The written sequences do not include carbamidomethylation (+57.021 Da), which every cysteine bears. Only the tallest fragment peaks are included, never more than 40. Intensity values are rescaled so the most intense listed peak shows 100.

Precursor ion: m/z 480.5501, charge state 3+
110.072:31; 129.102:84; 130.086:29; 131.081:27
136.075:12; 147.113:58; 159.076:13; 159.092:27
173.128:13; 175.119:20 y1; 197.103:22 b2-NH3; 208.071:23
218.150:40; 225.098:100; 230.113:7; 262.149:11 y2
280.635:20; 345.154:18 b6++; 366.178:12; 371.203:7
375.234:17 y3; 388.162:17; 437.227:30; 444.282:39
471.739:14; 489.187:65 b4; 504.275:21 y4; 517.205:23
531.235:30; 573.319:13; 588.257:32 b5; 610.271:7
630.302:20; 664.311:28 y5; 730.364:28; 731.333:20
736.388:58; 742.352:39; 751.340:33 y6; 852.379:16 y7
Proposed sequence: RGCDVTSCEISR
Certainty: 0.99
Competing matches: none close
Modifications: only the fixed ones
Monoisotopic mass: 1438.6293 Da
Explained intensity: 25%
Cleavages seen: 8 of 11
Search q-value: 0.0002
Protein: Coronin (PSYICH_LOCUS3193, A0A9P0CIT1)
Species: Psylliodes chrysocephalus
Residues whose order the peaks leave open: R1-D4

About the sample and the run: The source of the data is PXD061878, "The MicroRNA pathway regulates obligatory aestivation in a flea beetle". Origin (species): Psylliodes chrysocephalus. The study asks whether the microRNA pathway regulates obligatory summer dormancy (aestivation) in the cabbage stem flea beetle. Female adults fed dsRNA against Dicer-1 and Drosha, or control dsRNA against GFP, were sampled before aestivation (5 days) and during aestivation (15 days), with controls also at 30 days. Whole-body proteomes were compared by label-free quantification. The proteins had been digested by trypsin. The instrument was Q Exactive, and the fragmentation method was HCD.